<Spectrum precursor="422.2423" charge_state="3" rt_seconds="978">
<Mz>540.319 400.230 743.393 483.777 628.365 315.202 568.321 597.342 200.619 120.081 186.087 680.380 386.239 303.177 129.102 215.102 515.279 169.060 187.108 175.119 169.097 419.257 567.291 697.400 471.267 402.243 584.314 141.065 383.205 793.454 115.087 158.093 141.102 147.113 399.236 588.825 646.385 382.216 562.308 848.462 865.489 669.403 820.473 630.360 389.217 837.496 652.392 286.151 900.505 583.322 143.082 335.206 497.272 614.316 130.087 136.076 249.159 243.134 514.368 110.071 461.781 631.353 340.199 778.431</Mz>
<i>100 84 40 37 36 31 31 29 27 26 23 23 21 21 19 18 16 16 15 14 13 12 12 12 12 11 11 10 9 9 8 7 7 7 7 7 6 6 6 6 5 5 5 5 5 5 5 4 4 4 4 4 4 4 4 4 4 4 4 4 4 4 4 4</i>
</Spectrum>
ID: ANLERLPAPAGR
How sure: high
Mods: none
Molecular formula: C54H93N19O16
Precursor mass error: +0.2 ppm
Intensity explained: 59%
Cleavages seen: 10 of 11
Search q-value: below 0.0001
Source protein: L-fucose transporter (Amuc_1833, B2UN40)
Species: Akkermansia muciniphila
Neutral mass: 1263.705 Da
Residues whose order the peaks leave open: A10-G11
Peaks accounted for: int(PA-CO) at 141.102 | a2 at 158.093 | b2-NH3 at 169.060 | int(PA) at 169.097 | y1 at 175.119 | b2 at 186.087 | y4^2 at 200.619 | int(LE) at 243.134 | y3-NH3 at 286.151 | y3 at 303.177 | b6-H2O^2 at 340.199 | y4-NH3 at 383.205 | b7-NH3^2 at 389.217 | int(LER) at 399.236 | y4 at 400.230 | y8^2 at 419.257 | y5 at 471.267 | y9^2 at 483.777 | y10^2 at 540.319 | b5-NH3 at 567.291 | y6 at 568.321 | b5 at 584.314 | y11-NH3^2 at 588.825 | y11^2 at 597.342 | a6 at 669.403 | b6 at 697.400 | y8-NH3 at 820.473 | a8 at 837.496 | b8-NH3 at 848.462 | b8 at 865.489

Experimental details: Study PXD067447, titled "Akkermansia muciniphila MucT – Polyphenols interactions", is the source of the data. Species of origin: Akkermansia muciniphila ATCC BAA-835. Conditions of this sample: strain: MucT (ATCC BAA-835); material: cells; medium: basal medium; treatment: vehicle control; time: 21 h. Digestion enzyme: trypsin. How were the spectra acquired? On Orbitrap Exploris 480, using HCD.